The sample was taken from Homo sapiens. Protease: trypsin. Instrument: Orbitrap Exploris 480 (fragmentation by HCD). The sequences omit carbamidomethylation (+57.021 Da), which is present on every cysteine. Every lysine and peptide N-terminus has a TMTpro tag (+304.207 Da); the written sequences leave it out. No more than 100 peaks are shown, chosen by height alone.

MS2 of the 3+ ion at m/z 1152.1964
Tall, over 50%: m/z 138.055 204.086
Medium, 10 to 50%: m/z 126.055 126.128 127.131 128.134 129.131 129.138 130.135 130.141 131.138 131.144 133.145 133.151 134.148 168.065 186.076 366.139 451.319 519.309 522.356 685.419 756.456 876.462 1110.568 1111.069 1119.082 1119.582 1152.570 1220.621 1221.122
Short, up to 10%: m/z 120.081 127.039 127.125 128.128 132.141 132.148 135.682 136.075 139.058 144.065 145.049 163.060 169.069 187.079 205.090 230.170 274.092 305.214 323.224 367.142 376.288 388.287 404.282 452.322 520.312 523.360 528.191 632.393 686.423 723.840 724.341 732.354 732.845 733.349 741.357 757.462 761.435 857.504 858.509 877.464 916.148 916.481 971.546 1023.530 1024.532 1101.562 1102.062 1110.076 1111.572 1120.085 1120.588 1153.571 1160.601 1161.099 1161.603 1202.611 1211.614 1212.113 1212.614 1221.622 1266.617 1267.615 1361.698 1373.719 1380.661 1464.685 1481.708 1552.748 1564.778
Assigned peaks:
451.319,y(1) +K
522.356,y(2) +A
685.419,y(3) +Y
756.456,y(4) +A
857.504,y(5) +T
971.546,y(6) +N
1361.698,y(9) +FEN
404.282,b(1) +V
519.309,b(2) +D
632.393,b(3) +L
761.435,b(4) +E
876.462,b(5) +D
1023.530,b(6) +F
1266.617,b(8) +EN
1380.661,b(9) +N
1481.708,b(10) +T
1552.748,b(11) +A
1464.685,b(10)-NH3
376.288,a(1)
138.055,oxonium HexNAc fragment
144.065,oxonium HexNAc fragment
168.065,oxonium HexNAc-2H2O
186.076,oxonium HexNAc-H2O
204.086,oxonium HexNAc
366.139,oxonium HexHexNAc
528.191,oxonium Hex2HexNAc
1119.082,Y0++
1220.621,Y1++
120.081,F immonium
136.075,Y immonium
305.214,cleaved tag
126.128,reporter ion
127.125,reporter ion
127.131,reporter ion
128.128,reporter ion
128.134,reporter ion
129.131,reporter ion
129.138,reporter ion
130.135,reporter ion
130.141,reporter ion
131.138,reporter ion
131.144,reporter ion
132.141,reporter ion
132.148,reporter ion
133.145,reporter ion
133.151,reporter ion
134.148,reporter ion
139.058,oxonium HexNAc fragment isotope
169.069,oxonium HexNAc-2H2O isotope
187.079,oxonium HexNAc-H2O isotope
205.090,oxonium HexNAc isotope
367.142,oxonium HexHexNAc isotope
452.322,y(1) isotope
520.312,b(2) isotope
523.360,y(2) isotope
686.423,y(3) isotope
757.462,y(4) isotope
858.509,y(5) isotope
877.464,b(5) isotope
1024.532,b(6) isotope
1119.582,Y0++ isotope
1120.085,Y0++ 2nd isotope
1120.588,Y0++ 3rd isotope
1221.122,Y1++ isotope
1221.622,Y1++ 2nd isotope
1267.615,b(8) isotope
Candidates, best first: {"VDLEDFENNTAYAK plus an N-glycan near 1216 Da; its composition is open, taking the precursor as the M+1 isotope peak": "probable"}
Neutral mass: 3453.567 Da